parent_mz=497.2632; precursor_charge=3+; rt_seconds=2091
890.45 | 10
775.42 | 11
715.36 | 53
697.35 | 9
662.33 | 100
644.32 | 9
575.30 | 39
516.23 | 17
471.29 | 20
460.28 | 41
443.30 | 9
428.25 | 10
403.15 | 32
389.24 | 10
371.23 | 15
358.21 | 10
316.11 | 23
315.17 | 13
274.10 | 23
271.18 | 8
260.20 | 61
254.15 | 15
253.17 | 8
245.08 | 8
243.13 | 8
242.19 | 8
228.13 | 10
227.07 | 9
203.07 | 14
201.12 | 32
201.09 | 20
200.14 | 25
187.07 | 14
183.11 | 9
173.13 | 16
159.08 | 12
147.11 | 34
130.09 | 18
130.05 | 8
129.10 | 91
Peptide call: AKASIEDLSDAELK [near certain]
PTMs: none; Monoisotopic mass: 1488.7672 Da; Share of listed intensity explained: 93%; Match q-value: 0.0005; Protein match: Phosphoglycerate kinase (PGK1, Q9M7P7); Position in protein: 42-55; Neutral mass: 1488.768 Da; Stretches of unproven order: A1-K2
Peak assignments: y6+ 662.33; y1-H2O+ 129.10; y2+ 260.20; b7+ 715.36; y4+ 460.28; y5+ 575.30; y1+ 147.11; int. SI 201.12; int. SDAE 403.15; b2+ 200.14; int. SDA 274.10; int. DAE 316.11; b5+ 471.29; int. AE 201.09; y1-NH3+ 130.09; int. SI-CO 173.13; y3-H2O+ 371.23; b3-NH3+ 254.15; int. DA 187.07; int. SD 203.07; int. AS 159.08; y7+ 775.42; y8+ 890.45; b4+ 358.21; y3+ 389.24; a5+ 443.30; y6-H2O+ 644.32; b7-H2O+ 697.35; int. ED-H2O 227.07; b2-NH3+ 183.11; int. ED 245.08; y2-H2O+ 242.19; int. IE 243.13; b3+ 271.18; b3-H2O+ 253.17

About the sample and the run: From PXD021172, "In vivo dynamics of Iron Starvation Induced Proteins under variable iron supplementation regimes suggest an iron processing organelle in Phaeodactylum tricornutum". This sample is of Phaeodactylum tricornutum origin. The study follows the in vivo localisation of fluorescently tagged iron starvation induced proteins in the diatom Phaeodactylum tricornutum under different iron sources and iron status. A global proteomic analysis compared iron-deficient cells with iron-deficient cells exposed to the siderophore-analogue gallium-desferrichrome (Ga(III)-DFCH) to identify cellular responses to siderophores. Experimental condition: material: cells. Proteolytic enzyme: trypsin. The mass spectrometer used for acquisition was Q Exactive Plus.